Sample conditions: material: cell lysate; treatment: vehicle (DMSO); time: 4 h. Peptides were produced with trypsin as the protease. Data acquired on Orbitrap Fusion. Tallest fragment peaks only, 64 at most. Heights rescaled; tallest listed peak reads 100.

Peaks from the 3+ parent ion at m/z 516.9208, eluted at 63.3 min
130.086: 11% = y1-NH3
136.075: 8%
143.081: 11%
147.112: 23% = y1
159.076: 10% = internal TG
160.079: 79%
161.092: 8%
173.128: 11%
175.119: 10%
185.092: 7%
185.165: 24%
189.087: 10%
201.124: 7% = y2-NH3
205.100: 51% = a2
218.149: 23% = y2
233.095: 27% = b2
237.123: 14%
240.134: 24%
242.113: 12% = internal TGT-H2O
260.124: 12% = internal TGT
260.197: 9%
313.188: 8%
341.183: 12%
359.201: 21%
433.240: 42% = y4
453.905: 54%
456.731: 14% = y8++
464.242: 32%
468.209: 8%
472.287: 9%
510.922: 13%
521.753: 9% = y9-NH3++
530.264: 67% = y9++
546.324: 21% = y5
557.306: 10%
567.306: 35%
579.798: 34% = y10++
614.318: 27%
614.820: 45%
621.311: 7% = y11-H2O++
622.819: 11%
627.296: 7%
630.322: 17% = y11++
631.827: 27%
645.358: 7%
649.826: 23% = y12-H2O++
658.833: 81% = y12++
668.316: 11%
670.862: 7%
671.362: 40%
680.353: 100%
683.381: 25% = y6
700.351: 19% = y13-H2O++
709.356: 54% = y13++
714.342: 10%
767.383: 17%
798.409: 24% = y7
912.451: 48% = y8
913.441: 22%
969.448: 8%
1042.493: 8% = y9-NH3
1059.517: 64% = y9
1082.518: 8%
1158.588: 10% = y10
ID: MTGTVFNDHISQAK (almost certain, 99%)
Modifications: none | Formula: C66H105N19O22S | Calculated mass: 1547.7402 Da | Intensity explained: 49% | Cleavages seen: 12 of 13 | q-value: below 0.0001 | Source protein: D-galactose/methyl-galactoside binding periplasmic protein MglB (CLOSTASPAR_03035, C0D198) | Residues: 362-375